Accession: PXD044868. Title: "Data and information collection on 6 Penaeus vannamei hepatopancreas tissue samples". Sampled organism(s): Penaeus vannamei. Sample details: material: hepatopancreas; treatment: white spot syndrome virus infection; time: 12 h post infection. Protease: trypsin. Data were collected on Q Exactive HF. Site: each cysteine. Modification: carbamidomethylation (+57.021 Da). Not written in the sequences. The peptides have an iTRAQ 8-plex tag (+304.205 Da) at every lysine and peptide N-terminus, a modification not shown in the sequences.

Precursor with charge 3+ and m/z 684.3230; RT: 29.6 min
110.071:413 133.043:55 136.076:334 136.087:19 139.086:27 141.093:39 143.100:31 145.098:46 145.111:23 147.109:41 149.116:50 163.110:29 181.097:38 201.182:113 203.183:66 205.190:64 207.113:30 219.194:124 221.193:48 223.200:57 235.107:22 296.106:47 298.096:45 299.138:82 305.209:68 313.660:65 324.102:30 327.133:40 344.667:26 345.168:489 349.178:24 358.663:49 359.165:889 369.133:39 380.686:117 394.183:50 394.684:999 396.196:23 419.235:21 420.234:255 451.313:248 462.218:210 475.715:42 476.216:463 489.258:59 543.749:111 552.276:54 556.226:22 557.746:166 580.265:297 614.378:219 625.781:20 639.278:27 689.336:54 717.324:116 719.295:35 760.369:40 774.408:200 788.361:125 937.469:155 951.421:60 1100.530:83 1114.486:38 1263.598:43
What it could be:
* DCHAYYYCYK, probability 99%
Elemental formula: C79[13C]14H131N21[15N]2O25S2; Calculated monoisotopic mass: 2049.9538 Da; Error: -3.2 ppm; Backbone bonds with an ion: 9 of 9; Taxon: Penaeus vannamei
Peak annotations:
- y1, 451.31
- y2, 614.38
- y3, 774.41
- y4, 937.47
- y5, 1100.53
- y6, 1263.60
- b1, 420.23
- b2, 580.27
- b3, 717.32
- b3++, 359.17
- b4, 788.36
- b4++, 394.68
- b5, 951.42
- b5++, 476.22
- b6, 1114.49
- b6++, 557.75
- b7++, 639.28
- b8++, 719.30
- a2, 552.28
- a3, 689.34
- a4, 760.37
- internal AY-CO, 207.11
- internal AY, 235.11
- internal YC-CO, 296.11
- internal CH, 298.10
- internal YY-CO, 299.14
- internal YC, 324.10
- internal YY, 327.13
- internal CHA, 369.13
- imm H, 110.07
- imm C(cam), 133.04
- imm Y, 136.08
- whole tag, 305.21